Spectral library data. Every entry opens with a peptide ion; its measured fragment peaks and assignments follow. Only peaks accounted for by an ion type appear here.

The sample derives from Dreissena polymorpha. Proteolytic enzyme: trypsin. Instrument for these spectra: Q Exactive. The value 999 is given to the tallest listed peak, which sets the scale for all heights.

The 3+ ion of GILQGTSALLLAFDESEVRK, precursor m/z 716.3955
-----
1080.532	999 y9
1193.615	724 y10
1009.495	597 y8
1306.700	484 y11
171.113	312 b2
747.400	305 y6
862.425	304 y7
199.180	284 IL-CO internal
242.150	278 LQ internal
227.175	275 IL internal
1419.781	193 y12
618.357	172 y5
402.283	132 y3
868.464	131 y16++
284.196	124 b3
272.160	105 SAL internal
923.988	93 y17-NH3++
710.392	76 y12++
597.311	72 y10++
653.856	64 y11++
1062.528	61 y9-H2O
298.213	59 ALL internal
505.247	58 y8++
317.146	58 GTSA internal
385.255	56 y3-NH3
254.150	55 SAL-H2O internal
1577.864	53 y14
1490.812	53 y13
299.172	52 LQG internal
303.213	52 y2
186.088	51 QG internal
-----
Estimated confidence: 0.99

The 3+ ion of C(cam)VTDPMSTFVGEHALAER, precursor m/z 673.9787
-----
232.111	999 a2
882.443	484 y8
175.119	253 y1
981.511	222 y9
260.107	200 b2
1316.663	189 y12
1128.579	189 y10
696.379	147 y6
1229.620	138 y11
772.880	132 y14++
559.324	95 y5
316.133	78 PMS internal
361.152	68 b3
659.331	68 y12++ M+1
658.832	66 y12++
825.417	59 y7
1447.691	58 y13
375.197	54 y3
-----
Estimated confidence: 0.99